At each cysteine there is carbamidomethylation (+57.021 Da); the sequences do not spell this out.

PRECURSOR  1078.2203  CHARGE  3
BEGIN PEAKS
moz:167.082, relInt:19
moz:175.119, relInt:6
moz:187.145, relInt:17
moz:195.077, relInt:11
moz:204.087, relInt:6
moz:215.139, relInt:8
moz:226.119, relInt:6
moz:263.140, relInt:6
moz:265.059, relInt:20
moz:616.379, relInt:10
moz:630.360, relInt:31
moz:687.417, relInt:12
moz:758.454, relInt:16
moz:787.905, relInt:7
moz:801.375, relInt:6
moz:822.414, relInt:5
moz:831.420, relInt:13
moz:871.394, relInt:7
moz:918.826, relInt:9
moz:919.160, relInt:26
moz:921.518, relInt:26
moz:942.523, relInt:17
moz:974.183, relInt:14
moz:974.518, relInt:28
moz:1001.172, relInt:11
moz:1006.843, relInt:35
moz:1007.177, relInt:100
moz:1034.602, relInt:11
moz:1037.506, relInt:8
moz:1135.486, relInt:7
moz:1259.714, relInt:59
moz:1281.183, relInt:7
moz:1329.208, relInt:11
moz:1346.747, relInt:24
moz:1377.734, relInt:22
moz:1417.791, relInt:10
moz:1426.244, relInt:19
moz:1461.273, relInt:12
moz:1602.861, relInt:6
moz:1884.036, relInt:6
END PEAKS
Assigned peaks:
175.119  y1 +R
616.379  y5
687.417  y6 +A
758.454  y7 +A
921.518  y8 +Y
1034.602  y9 +L
1259.714  y11 +PQ
630.360  y11++
1346.747  y12 +S
1417.791  y13 +A
1602.861  y15 +GQ
1884.036  y18 +PLA
942.523  y18++
1329.208  y25++
1377.734  y26++ +P
1006.843  y28+++ +PS[Phospho]
215.139  b2 +TL
187.145  a2
226.119  internal PQ
265.059  internal PS[Phospho]
1007.177  y28+++ 13C
Potential peptides:
- TLPS[Phospho]PPPEEAHLPLAGQASPQLYAASLLQR	90%
PTMs: phosphorylation on S4
Explained intensity: 67%
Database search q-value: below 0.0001
Organism: Homo sapiens
Neutral mass: 3231.639 Da
Residues the ladder does not order: T1-L2, P3-S4, P6-L12, P13-A15, G16-Q17, P20-Q21, S26-Q29

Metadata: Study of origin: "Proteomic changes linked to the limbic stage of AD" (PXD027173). The origin of the sample is Homo sapiens. Sample details: material: brain tissue, entorhinal cortex; clinical group: Alzheimer's disease (Braak stage III-IV); extract: Fe(III)-IMAC phosphopeptide enrichment. Proteolysis was carried out with trypsin. Fragmentation was carried out by HCD, with Q Exactive HF as the instrument.